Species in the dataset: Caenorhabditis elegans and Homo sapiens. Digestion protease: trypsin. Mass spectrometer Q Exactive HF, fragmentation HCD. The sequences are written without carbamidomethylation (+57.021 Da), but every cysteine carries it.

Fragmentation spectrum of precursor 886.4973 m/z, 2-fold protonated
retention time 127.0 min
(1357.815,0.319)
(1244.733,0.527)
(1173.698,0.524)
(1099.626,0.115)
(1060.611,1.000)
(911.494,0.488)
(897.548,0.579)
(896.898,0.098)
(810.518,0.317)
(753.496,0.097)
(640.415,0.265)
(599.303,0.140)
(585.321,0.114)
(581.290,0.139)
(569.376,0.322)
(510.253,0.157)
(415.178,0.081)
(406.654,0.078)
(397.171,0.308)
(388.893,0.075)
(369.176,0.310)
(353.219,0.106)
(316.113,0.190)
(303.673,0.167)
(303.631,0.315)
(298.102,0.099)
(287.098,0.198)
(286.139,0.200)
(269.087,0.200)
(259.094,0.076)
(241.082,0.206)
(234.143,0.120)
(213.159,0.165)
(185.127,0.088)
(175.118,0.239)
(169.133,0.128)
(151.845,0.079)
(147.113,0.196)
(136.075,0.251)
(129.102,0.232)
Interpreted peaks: 136.075 -> imm Y, 175.118 -> y1, 185.127 -> internal LA, 213.159 -> internal VL, 241.082 -> b2-H2O, 259.094 -> b2, 286.139 -> internal EGV, 298.102 -> b3-H2O, 316.113 -> b3, 353.219 -> internal IAPA, 397.171 -> b4-H2O, 415.178 -> b4, 510.253 -> b5-H2O, 569.376 -> y5, 581.290 -> b6-H2O, 599.303 -> b6, 640.415 -> y6, 753.496 -> y7, 810.518 -> y8, 897.548 -> y9, 1060.611 -> y10, 1173.698 -> y11, 1244.733 -> y12, 1357.815 -> y13
Matches:
1. EEGVLALYSGIAPALLR [confident, 99%]
Precursor mass error: -4.5 ppm
Share of listed intensity explained: 69%
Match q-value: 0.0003
Source protein: Brain mitochondrial carrier protein 1 (SLC25A14, O95258)
Organism: Homo sapiens
Order not shown by the fragments: P13-L16